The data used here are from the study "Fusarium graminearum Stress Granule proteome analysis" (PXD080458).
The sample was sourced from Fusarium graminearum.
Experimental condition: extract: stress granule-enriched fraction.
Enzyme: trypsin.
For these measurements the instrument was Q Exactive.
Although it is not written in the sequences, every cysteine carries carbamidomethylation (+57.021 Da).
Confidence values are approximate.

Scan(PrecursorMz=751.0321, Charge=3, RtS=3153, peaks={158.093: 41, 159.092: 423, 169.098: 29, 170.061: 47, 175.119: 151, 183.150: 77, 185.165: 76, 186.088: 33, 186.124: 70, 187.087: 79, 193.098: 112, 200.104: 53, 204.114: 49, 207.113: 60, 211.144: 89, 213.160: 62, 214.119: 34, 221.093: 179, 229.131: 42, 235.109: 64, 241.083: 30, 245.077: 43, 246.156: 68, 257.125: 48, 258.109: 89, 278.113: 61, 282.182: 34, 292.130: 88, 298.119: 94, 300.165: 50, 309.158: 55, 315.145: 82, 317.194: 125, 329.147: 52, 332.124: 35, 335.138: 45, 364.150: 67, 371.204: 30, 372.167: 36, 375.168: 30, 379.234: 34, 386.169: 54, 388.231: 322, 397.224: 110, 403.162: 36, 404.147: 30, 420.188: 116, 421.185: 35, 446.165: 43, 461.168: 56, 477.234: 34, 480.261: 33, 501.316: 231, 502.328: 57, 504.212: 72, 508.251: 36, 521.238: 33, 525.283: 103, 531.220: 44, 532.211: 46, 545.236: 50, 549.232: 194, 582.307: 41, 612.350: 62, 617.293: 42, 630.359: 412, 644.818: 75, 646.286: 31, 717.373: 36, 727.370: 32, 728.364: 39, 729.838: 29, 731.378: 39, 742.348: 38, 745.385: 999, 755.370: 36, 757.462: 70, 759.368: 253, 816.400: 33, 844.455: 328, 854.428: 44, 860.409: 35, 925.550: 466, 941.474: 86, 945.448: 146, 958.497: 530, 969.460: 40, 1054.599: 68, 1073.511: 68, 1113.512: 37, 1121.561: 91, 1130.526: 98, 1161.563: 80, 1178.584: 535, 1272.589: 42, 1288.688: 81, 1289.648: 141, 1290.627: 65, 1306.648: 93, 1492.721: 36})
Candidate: YGAQEPLWQGYNVDEIAAAR
ID confidence: very high, 99%
Mods: none
Molecular formula: C101H147N27O32
Calculated monoisotopic mass: 2250.0705 Da
Precursor error: +1.7 ppm
Bonds covered: 18 of 19
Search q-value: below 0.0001
Protein: ER membrane protein complex subunit 2 (FUG_LOCUS343179, A0A2H3HEY4)
Residues: 294-313
Organism: Gibberella zeae
Neutral mass: 2250.074 Da
Assignments:
* 745.385 = y7
* 1178.584 = y11
* 958.497 = y9
* 159.092 = imm. W
* 630.359 = y6
* 844.455 = y8
* 388.231 = y4
* 759.368 = b7
* 501.316 = y5
* 549.232 = b5
* 221.093 = b2
* 175.119 = y1
* 945.448 = b8
* 317.194 = y3
* 420.188 = b4
* 193.098 = a2
* 397.224 = internal PLW
* 525.283 = internal PLWQ
* 1130.526 = b10
* 1306.648 = y12
* 1121.561 = y10
* 258.109 = internal QE
* 211.144 = internal PL
* 292.130 = b3
* 941.474 = y9-NH3
* 315.145 = internal WQ
* 1161.563 = y11-NH3
* 183.150 = internal PL-CO
* 644.818 = y12-H2O^2+
* 186.124 = internal NV-CO
* 1073.511 = b9
* 246.156 = y2
* 612.350 = y6-H2O
* 278.113 = internal YN
* 386.169 = internal GAQE
* 200.104 = internal AQ
* 329.147 = internal AQE
* 300.165 = y3-NH3
* 257.125 = internal GAQ
* 335.138 = internal GYN
* 531.220 = b5-H2O
* 245.077 = internal DE
* 229.131 = y2-NH3
* 158.093 = y1-NH3
* 582.307 = internal PLWQG
* 731.378 = a7
* 728.364 = y7-NH3
* 742.348 = b7-NH3
* 1113.512 = b10-NH3
* 403.162 = b4-NH3
* 372.167 = internal WQG
* 1492.721 = y13
* 214.119 = internal NV
* 186.088 = internal QG
* 521.238 = a5
* 727.370 = y7-H2O
* 646.286 = b6
* 371.204 = y4-NH3